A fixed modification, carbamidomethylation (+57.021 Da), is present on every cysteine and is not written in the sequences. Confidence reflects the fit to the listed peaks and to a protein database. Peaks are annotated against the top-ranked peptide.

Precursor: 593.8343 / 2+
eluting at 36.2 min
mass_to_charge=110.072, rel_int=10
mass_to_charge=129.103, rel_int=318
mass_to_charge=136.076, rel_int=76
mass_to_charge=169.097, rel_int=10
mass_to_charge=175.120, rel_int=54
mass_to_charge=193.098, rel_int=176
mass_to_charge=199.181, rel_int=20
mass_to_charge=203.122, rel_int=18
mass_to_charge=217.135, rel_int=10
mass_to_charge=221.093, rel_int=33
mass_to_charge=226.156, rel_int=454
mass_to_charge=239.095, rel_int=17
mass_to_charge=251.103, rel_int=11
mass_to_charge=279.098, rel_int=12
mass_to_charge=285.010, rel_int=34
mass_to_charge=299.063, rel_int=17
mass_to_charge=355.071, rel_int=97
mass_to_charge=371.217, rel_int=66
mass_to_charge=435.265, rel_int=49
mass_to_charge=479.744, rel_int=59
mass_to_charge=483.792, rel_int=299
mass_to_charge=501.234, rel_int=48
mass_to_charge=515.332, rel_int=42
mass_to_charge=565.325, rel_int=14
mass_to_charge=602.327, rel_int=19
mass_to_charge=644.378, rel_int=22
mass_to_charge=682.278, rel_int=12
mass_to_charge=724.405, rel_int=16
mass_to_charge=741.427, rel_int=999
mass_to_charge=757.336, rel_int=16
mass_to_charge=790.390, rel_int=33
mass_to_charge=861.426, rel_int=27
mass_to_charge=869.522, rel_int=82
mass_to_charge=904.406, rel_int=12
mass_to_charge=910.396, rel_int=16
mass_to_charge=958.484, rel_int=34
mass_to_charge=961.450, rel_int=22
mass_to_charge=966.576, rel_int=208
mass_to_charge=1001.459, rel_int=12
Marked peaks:
* 136.076 = immonium Y
* 175.120 = y1
* 193.098 = a2
* 221.093 = b2
* 226.156 = internal PK
* 371.217 = y6(2+)
* 435.265 = y7(2+)
* 483.792 = y8(2+)
* 515.332 = y4
* 565.325 = y9(2+)
* 644.378 = y5
* 724.405 = y6-17
* 741.427 = y6
* 869.522 = y7
* 966.576 = y8
Hits:
* GYPKPENLLR [0.99]
Modified residues: none | Precursor mass error: +2.9 ppm | Bond coverage: 7 of 9 | Source protein: Carbohydrate sulfotransferase 12 (CHST12, Q9NRB3) | Species: Homo sapiens | Residues the ladder does not order: N7-L9

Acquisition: Source organism: Homo sapiens. Fragment ions were generated by HCD.